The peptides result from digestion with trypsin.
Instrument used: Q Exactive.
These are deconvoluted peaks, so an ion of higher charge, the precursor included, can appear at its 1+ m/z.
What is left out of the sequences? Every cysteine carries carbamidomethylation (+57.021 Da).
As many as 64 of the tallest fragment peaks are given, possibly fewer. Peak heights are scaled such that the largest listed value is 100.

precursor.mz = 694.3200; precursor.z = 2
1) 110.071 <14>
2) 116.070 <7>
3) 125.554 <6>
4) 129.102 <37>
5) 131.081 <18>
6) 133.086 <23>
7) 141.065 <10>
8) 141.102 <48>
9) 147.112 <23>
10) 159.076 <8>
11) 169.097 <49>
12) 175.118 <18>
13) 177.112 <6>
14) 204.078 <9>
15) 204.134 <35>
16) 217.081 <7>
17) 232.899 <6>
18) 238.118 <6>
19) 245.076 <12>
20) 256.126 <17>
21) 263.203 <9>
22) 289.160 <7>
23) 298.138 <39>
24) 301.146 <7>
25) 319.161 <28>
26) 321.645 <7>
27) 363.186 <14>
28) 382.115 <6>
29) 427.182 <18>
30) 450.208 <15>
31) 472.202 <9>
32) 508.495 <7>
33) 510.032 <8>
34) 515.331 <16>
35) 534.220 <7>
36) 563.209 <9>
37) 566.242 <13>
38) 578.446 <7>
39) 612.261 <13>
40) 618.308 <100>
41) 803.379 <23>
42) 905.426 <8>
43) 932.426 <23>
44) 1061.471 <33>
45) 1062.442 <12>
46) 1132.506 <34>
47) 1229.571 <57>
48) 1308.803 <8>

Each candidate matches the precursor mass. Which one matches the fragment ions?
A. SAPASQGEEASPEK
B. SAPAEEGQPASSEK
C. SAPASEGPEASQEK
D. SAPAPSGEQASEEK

B, sequence SAPAEEGQPASSEK. Matched ions (b and y): 6 for A, 10 for B, 6 for C and 6 for D.

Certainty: 0.99
Peak identities: y1 (147.11) | y3 (363.19) | y6 (618.31) | y8 (803.38) | y9 (932.43) | y10 (1061.47) | y11 (1132.51) | y12 (1229.57) | b2 (159.08) | b3 (256.13) | y1-H2O (129.10) | b2-H2O (141.07) | b3-H2O (238.12) | a2 (131.08) | int(AP-CO) (141.10) | int(AP) (169.10) | int(SE) (217.08) | int(PAE) (298.14) | int(PAEE) (427.18) | int(PASSE) (472.20) | int(PAEEGQ) (612.26)